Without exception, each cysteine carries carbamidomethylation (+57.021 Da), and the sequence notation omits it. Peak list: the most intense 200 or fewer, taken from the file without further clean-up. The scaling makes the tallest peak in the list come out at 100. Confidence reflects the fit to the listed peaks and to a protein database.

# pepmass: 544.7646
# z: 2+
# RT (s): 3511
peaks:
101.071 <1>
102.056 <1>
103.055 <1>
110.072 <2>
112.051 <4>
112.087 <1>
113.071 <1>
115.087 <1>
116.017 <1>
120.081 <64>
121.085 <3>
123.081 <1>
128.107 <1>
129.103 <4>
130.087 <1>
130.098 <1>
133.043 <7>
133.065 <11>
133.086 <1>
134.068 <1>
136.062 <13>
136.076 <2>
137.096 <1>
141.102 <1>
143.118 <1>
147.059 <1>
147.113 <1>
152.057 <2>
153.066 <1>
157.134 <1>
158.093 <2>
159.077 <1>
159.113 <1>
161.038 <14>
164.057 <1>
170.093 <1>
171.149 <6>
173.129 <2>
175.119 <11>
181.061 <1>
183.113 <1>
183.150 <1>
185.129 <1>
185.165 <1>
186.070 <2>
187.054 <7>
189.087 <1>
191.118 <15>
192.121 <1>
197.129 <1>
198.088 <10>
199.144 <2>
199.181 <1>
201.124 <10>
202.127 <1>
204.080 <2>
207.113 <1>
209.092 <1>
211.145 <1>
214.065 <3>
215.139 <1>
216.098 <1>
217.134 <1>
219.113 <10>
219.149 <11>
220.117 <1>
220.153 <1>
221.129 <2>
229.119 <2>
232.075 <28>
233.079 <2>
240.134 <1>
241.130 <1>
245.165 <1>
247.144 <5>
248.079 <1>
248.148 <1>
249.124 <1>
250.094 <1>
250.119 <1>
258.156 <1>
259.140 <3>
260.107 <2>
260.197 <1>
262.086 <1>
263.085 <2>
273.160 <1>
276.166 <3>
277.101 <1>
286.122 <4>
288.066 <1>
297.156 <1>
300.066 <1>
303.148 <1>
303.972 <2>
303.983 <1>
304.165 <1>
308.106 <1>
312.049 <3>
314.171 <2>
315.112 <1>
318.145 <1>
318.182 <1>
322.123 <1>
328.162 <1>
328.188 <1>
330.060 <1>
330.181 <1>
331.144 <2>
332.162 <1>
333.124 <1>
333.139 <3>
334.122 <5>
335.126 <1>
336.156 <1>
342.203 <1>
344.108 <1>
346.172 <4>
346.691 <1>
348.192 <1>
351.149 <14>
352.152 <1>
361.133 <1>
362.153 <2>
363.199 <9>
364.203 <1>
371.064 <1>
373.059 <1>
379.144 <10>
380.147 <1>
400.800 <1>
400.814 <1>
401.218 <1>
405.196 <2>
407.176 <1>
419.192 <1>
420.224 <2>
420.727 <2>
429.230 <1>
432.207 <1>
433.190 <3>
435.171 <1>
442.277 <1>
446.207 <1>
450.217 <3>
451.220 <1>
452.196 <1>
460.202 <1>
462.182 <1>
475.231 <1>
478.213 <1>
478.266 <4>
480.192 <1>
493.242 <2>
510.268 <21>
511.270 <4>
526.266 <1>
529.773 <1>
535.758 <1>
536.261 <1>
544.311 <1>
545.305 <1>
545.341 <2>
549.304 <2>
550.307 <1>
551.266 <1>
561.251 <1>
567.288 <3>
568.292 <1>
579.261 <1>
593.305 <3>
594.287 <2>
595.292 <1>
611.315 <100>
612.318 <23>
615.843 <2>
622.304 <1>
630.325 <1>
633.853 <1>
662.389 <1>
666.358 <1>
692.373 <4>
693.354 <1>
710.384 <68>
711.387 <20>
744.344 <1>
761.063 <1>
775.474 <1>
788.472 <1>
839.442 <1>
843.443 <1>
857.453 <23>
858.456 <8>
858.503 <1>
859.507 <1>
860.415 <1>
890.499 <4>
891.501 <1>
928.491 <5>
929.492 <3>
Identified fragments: 175.119 = y1; 276.166 = y2; 363.199 = y3; 510.268 = y4; 611.315 = y5; 710.384 = y6; 857.453 = y7; 429.230 = y7^2; 928.491 = y8; 232.075 = b2; 379.144 = b3; 478.213 = b4; 579.261 = b5; 158.093 = y1-NH3; 258.156 = y2-H2O; 259.140 = y2-NH3; 346.172 = y3-NH3; 493.242 = y4-NH3; 593.305 = y5-H2O; 594.287 = y5-NH3; 297.156 = y5-H2O^2; 692.373 = y6-H2O; 693.354 = y6-NH3; 346.691 = y6-H2O^2; 839.442 = y7-H2O; 420.224 = y7-H2O^2; 214.065 = b2-H2O; 361.133 = b3-H2O; 460.202 = b4-H2O; 561.251 = b5-H2O; 133.043 = a1; 204.080 = a2; 351.149 = a3; 450.217 = a4; 551.266 = a5; 535.758 = p-H2O^2; 173.129 = int. VT-CO; 183.113 = int. VT-H2O; 189.087 = int. ST; 191.118 = int. AF-CO; 201.124 = int. VT; 219.113 = int. AF; 219.149 = int. FV-CO; 221.129 = int. TF-CO; 247.144 = int. FV; 249.124 = int. TF; 318.145 = int. TFS-H2O; 318.182 = int. AFV; 330.181 = int. FVT-H2O; 336.156 = int. TFS; 348.192 = int. FVT; 112.087 = R-NH3 immonium; 120.081 = F immonium; 121.085 = F immonium+i; 192.121 = int. AF-CO+i; 202.127 = int. VT+i; 220.117 = int. AF+i; 220.153 = int. FV-CO+i; 233.079 = b2+i; 248.148 = int. FV+i; 352.152 = a3+i; 364.203 = y3+i; 380.147 = b3+i; 420.727 = y7-H2O^2+i; 451.220 = a4+i; 511.270 = y4+i; 536.261 = p-H2O^2+i; 595.292 = y5-NH3+i; 612.318 = y5+i; 711.387 = y6+i; 858.456 = y7+i; 929.492 = y8+i
Best candidate: CAFVTFSTR - very strong, 99%
Calculated mass: 1087.5121 Da
Matched intensity: 74%
Backbone bonds with an ion: 8 of 8
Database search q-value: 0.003
From protein: CUGBP Elav-like family member 2 (Celf2, Q9Z0H4)
Organism: Mus musculus
Precursor neutral mass: 1087.515 Da
Peptide ends: one end was not made by the enzyme
Order not shown by the fragments: none

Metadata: The sample derives from Mus musculus. Recorded for this sample: material: brain hemisphere dissociated cells; genotype: wild type (R6/2 littermate); treatment: UV cross-linked (254 nm); extract: oligo(dT) pull-down of RNA-bound peptides; method: Q Exactive HF, C18 nanoLC, DDA. Digestion was done with trypsin. Frag. method: HCD.